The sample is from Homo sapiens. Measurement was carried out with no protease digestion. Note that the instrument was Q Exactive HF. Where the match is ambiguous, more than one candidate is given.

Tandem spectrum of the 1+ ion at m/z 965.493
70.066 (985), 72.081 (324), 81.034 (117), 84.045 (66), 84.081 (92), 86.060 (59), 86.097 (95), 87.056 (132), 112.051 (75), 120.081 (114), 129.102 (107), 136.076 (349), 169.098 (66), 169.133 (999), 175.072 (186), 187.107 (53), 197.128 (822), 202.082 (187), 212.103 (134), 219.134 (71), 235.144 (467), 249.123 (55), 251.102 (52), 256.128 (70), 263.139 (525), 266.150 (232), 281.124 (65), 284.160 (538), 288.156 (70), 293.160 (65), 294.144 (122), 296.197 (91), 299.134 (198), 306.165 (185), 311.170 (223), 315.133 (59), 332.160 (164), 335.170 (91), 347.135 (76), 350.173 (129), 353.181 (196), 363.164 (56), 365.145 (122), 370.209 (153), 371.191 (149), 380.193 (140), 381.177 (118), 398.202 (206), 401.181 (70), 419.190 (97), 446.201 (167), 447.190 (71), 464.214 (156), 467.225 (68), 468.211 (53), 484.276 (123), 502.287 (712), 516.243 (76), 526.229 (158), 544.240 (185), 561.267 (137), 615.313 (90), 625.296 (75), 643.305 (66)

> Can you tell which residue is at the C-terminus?
That is leucine or isoleucine (L/I).

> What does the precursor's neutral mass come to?
Evaluating 1 × (m/z − 1.00728) gives 964.486 Da.

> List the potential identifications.
VYSNPVSSL - 99%

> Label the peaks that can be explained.
70.066 is immonium P; 502.287 is y5; 284.160 is int PVS; 263.139 is b2; 235.144 is a2; 136.076 is immonium Y; 72.081 is immonium V; 266.150 is int PVS-H2O; 311.170 is int NPV; 398.202 is int SNPV; 299.134 is int SNP; 544.240 is b5-NH3; 306.165 is y3; 446.201 is b4-H2O; 464.214 is b4; 371.191 is int PVSS; 561.267 is b5; 87.056 is immonium N; 350.173 is b3; 484.276 is y5-H2O; 365.145 is int YSN; 86.097 is immonium L/I; 347.135 is int YSN-H2O; 447.190 is b4-NH3; 219.134 is y2; 288.156 is y3-H2O; 643.305 is b6-NH3; 281.124 is int SNP-H2O

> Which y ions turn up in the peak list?
y2, y3 and y5.

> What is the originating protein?
Myocyte-specific enhancer factor 2C (MEF2C, Q06413), residues 156 to 164.